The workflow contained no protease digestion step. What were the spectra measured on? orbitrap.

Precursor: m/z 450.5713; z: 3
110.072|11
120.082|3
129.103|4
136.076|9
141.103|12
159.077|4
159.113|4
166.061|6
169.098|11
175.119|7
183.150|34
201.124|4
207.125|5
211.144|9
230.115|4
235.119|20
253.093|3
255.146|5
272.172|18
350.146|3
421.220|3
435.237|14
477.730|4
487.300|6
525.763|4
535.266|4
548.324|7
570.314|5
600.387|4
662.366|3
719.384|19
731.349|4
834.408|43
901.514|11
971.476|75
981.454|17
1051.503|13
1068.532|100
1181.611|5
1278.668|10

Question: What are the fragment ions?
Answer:
mz,ion
1068.53,y9
971.48,y8
834.41,y7
183.15,int. PI-CO
235.12,int. PH
719.38,y6
272.17,y2
435.24,y3
1051.50,y9-NH3
141.10,a2
169.10,b2
110.07,immonium H
1278.67,y11
136.08,immonium Y
211.14,int. PI
175.12,y1
548.32,y4
1181.61,y10
255.15,y2-NH3
207.13,int. PH-CO
477.73,y8-NH3^2
525.76,y9-H2O^2
253.09,int. HD
350.15,int. PHD
662.37,y5

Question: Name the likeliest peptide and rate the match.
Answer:
#1 APIPHDGNLYPR (confidence 99%)

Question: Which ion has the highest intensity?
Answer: Assignment for m/z 1068.532: y9, i.e. the last 9 residues (PHDGNLYPR), charge 1+.

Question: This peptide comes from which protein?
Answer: Syntenin-1 (SDCBP, O00560), residues 37 to 48.

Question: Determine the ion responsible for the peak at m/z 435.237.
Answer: The m/z 435.237 peak is y3, meaning the last 3 residues (YPR), charge 1+.